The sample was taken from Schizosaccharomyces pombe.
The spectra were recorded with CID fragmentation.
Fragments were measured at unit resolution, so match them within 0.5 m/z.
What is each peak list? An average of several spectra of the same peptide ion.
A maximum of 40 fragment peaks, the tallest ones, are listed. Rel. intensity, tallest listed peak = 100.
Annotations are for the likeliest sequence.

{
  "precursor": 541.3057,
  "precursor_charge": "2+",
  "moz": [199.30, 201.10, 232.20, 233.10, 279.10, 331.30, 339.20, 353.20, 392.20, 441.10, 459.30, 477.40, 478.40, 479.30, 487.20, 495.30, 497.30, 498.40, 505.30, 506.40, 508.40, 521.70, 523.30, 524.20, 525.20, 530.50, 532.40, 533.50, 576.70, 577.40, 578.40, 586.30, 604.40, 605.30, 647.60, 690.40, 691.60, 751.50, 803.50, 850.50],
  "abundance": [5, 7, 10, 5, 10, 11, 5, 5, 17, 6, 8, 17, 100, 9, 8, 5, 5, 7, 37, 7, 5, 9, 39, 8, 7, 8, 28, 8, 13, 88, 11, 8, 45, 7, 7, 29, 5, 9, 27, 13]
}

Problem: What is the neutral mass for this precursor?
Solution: Neutral mass = 2 × (m/z − 1.00728) = 1080.597 Da.

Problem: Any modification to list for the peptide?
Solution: Negative.

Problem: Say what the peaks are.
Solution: [(232.20, "y2 +GR"), (331.30, "y3 +V"), (478.40, "y4 +F"), (577.40, "y5 +V"), (690.40, "y6 +L"), (803.50, "y7 +L"), (279.10, "b2 +YD"), (392.20, "b3 +L"), (505.30, "b4 +L"), (604.40, "b5 +V"), (751.50, "b6 +F"), (850.50, "b7 +V"), (487.20, "b4-H2O"), (586.30, "b5-H2O"), (532.40, "prec-H2O++"), (479.30, "y4 13C"), (506.40, "b4 13C"), (578.40, "y5 13C"), (605.30, "b5 13C"), (691.60, "y6 13C")]

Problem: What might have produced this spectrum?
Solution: YDLLVFVGR
ID confidence: secure